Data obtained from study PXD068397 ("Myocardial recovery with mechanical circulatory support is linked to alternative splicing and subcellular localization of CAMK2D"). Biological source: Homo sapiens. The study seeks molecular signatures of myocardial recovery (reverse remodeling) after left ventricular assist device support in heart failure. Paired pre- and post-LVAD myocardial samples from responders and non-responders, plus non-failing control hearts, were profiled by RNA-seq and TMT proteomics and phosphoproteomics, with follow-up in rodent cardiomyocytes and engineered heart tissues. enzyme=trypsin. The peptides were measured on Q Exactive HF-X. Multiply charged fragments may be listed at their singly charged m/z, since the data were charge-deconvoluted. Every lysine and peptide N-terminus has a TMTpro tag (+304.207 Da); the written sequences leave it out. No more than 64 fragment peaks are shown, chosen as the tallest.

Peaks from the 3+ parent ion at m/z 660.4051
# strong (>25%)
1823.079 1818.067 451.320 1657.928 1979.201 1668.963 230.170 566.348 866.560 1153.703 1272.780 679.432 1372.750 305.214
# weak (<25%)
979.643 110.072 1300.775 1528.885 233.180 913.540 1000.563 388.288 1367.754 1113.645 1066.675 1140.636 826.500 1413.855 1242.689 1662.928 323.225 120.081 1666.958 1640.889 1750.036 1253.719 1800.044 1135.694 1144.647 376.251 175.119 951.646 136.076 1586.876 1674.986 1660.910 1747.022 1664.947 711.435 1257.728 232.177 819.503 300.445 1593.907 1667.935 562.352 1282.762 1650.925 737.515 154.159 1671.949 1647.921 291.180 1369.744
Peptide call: KELSSFIDK, 99%
PTMs: only the fixed ones | Molecular formula: C72[13C]21H154N14[15N]6O25 | Precursor error: +0.7 ppm | Intensity explained: 42% | Stretches of unproven order: none
Assignments:
mz,ion
120.081,imm F
305.214,cleaved tag
451.320,y1+
566.348,y2+
679.432,y3+
737.515,b1+
826.500,y4+
866.560,b2+
913.540,y5+
951.646,a3+
979.643,b3+
1000.563,y6+
1066.675,b4+
1113.645,y7+
1135.694,b5-H2O+
1153.703,b5+
1242.689,y8+
1272.780,a6+
1282.762,b6-H2O+
1300.775,b6+
1413.855,b7+
1528.885,b8+
1979.201,precursor+